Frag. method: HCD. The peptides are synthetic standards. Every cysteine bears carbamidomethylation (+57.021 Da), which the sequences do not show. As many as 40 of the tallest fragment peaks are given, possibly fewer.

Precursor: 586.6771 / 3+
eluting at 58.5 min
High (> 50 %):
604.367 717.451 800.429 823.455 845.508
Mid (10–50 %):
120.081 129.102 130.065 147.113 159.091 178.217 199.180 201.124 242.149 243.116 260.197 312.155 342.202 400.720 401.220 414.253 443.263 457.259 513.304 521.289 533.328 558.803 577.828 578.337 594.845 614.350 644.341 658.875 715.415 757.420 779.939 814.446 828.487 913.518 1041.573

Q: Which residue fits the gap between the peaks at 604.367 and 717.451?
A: A gap of 113.084 fits leucine or isoleucine (L/I), residue mass 113.084.

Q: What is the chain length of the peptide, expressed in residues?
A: Residues: 16.

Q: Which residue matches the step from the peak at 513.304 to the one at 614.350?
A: Peak-to-peak difference 101.046; matches threonine (T), residue mass 101.048.

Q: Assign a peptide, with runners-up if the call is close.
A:
1. GVKEVTWLQIASSVLK (99%)

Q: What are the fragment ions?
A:
129.102: a(2)
147.113: y(1)
159.091: immonium W
201.124: VT internal
242.149: LQ internal
260.197: y(2)
400.720: b(7)^2
401.220: TWL internal
414.253: y(8)-18^2
457.259: b(8)^2
513.304: b(5)
521.289: b(9)^2
533.328: y(5)
577.828: b(10)^2
604.367: y(6)
614.350: b(6)
717.451: y(7)
800.429: b(7)
828.487: y(8)-17
845.508: y(8)
913.518: b(8)
1041.573: b(9)